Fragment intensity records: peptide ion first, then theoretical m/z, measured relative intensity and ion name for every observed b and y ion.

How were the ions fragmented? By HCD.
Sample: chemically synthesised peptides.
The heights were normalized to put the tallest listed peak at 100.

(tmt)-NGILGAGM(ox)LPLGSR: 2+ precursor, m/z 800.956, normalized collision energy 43
<pre>
#1 175.119 | 46% (y1)
#2 262.151 | 7% (y2)
#3 319.172 | 12% (y3)
#4 344.213 | 51% (b1)
#5 401.235 | 100% (b2)
#6 432.257 | 3% (y4)
#7 514.319 | 87% (b3)
#8 529.309 | 47% (y5)
#9 627.403 | 38% (b4)
#10 642.393 | 23% (y6)
#11 684.424 | 35% (b5)
#12 755.461 | 23% (b6)
#13 812.483 | 48% (b7)
#14 959.518 | 9% (b8)
#15 1072.602 | 4% (b9)
</pre>

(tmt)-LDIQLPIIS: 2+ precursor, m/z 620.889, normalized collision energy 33
<pre>
#1 219.134 | 21% (y2)
#2 343.254 | 2% (b1)
#3 429.271 | 12% (y4)
#4 458.281 | 11% (b2)
#5 571.365 | 13% (b3)
#6 699.424 | 72% (b4)
#7 812.508 | 100% (b5)
#8 909.561 | 7% (b6)
#9 1022.645 | 28% (b7)
</pre>

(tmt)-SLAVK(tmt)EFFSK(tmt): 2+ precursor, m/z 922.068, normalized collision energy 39
<pre>
#1 317.202 | 60% (b1)
#2 376.276 | 50% (y1)
#3 430.286 | 61% (b2)
#4 463.308 | 29% (y2)
#5 501.323 | 100% (b3)
#6 600.392 | 30% (b4)
#7 610.376 | 20% (y3)
#8 757.445 | 22% (y4)
#9 886.487 | 13% (y5)
#10 957.650 | 18% (b5)
#11 1086.692 | 24% (b6)
#12 1233.761 | 5% (b7)
#13 1243.745 | 11% (y6)
#14 1380.829 | 6% (b8)
</pre>

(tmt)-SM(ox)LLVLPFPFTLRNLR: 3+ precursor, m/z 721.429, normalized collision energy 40
<pre>
#1 175.119 | 98% (y1)
#2 288.203 | 27% (y2)
#3 317.202 | 41% (b1)
#4 336.219 | 7% (y5++)
#5 386.743 | 7% (y6++)
#6 402.246 | 23% (y3)
#7 464.238 | 43% (b2)
#8 508.804 | 61% (y8++)
#9 558.347 | 7% (y4)
#10 577.322 | 100% (b3)
#11 582.338 | 9% (y9++)
#12 630.864 | 91% (y10++)
#13 671.431 | 5% (y5)
#14 687.406 | 32% (y11++)
#15 690.406 | 100% (b4)
#16 736.940 | 18% (y12++)
#17 772.479 | 9% (y6)
#18 789.474 | 86% (b5)
#19 793.482 | 18% (y13++)
#20 850.025 | 23% (y14++)
#21 919.547 | 9% (y7)
#22 938.042 | 2% (b14++)
#23 1016.600 | 59% (y8)
#24 1163.668 | 14% (y9)
#25 1260.721 | 77% (y10)
#26 1373.805 | 16% (y11)
#27 1472.874 | 7% (y12)
</pre>

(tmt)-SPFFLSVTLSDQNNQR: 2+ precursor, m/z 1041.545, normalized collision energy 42
<pre>
#1 175.119 | 35% (y1)
#2 303.178 | 15% (y2)
#3 317.202 | 100% (b1)
#4 414.255 | 4% (b2)
#5 417.220 | 11% (y3)
#6 531.263 | 8% (y4)
#7 561.323 | 42% (b3)
#8 659.322 | 87% (y5)
#9 708.392 | 42% (b4)
#10 774.349 | 5% (y6)
#11 821.476 | 20% (b5)
#12 861.381 | 7% (y7)
#13 908.508 | 17% (b6)
#14 974.465 | 7% (y8)
#15 1007.576 | 3% (b7)
#16 1075.513 | 10% (y9)
#17 1108.624 | 3% (b8)
#18 1174.581 | 6% (y10)
#19 1261.613 | 12% (y11)
#20 1374.697 | 5% (y12)
#21 1521.766 | 2% (y13)
#22 1765.887 | 2% (y15)
</pre>

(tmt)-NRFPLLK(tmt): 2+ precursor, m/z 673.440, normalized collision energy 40
<pre>
#1 344.213 | 25% (b1)
#2 350.252 | 2% (y4++)
#3 376.276 | 87% (y1)
#4 429.263 | 5% (b5++)
#5 485.805 | 4% (b6++)
#6 489.360 | 37% (y2)
#7 500.314 | 73% (b2)
#8 501.837 | 9% (y6++)
#9 602.444 | 8% (y3)
#10 647.383 | 19% (b3)
#11 699.497 | 100% (y4)
#12 744.435 | 2% (b4)
#13 846.565 | 44% (y5)
#14 857.519 | 15% (b5)
#15 970.604 | 27% (b6)
#16 1002.666 | 5% (y6)
</pre>

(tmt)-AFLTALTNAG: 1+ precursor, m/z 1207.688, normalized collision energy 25
<pre>
#1 301.207 | 8% (b1)
#2 448.276 | 17% (b2)
#3 475.251 | 1% (y5)
#4 561.360 | 37% (b3)
#5 647.336 | 2% (y7)
#6 662.407 | 44% (b4)
#7 733.445 | 70% (b5)
#8 760.420 | 1% (y8)
#9 846.529 | 100% (b6)
#10 907.488 | 2% (y9)
#11 947.576 | 62% (b7)
#12 1061.619 | 35% (b8)
#13 1132.656 | 59% (b9)
</pre>

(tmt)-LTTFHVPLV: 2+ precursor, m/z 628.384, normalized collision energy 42
<pre>
#1 231.170 | 27% (y2)
#2 328.223 | 25% (y3)
#3 343.254 | 19% (b1)
#4 415.242 | 13% (b5++)
#5 427.292 | 1% (y4)
#6 444.302 | 18% (b2)
#7 464.776 | 1% (b6++)
#8 545.350 | 68% (b3)
#9 692.418 | 100% (b4)
#10 829.477 | 23% (b5)
#11 928.545 | 1% (b6)
</pre>

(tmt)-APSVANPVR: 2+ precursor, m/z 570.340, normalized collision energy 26
<pre>
#1 175.119 | 44% (y1)
#2 301.207 | 100% (b1)
#3 371.240 | 6% (y3)
#4 398.260 | 1% (b2)
#5 420.240 | 5% (y8++)
#6 485.292 | 4% (b3)
#7 556.320 | 3% (y5)
#8 584.361 | 7% (b4)
#9 655.398 | 10% (b5)
#10 742.421 | 2% (y7)
#11 769.441 | 28% (b6)
#12 839.473 | 73% (y8)
#13 866.493 | 1% (b7)
#14 965.562 | 21% (b8)
</pre>